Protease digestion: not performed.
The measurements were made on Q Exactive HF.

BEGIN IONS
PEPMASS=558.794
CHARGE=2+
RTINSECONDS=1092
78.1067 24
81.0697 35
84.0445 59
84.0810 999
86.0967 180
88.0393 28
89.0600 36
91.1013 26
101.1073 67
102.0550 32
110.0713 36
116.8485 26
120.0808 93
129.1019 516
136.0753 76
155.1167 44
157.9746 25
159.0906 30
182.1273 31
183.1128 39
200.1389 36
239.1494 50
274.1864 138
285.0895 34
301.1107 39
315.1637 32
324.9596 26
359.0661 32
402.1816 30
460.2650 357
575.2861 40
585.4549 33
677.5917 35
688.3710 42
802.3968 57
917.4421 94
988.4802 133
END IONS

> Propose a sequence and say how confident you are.
KANDLDVRW
Confidence: confident, 99%

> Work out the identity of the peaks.
84.0810 is Imm-K-NH3; 86.0967 is Imm-L/I; 88.0393 is Imm-D; 101.1073 is a1; 159.0906 is Imm-W; 182.1273 is b2-H2O; 183.1128 is b2-NH3; 200.1389 is b2; 301.1107 is int. AND; 460.2650 is y3; 575.2861 is y4; 688.3710 is y5; 917.4421 is y7; 988.4802 is y8

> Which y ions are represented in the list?
y3, y4, y5, y7 and y8.

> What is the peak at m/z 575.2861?
The m/z 575.2861 peak is y4, meaning the last 4 residues (DVRW), charge 1+.

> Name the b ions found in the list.
b2.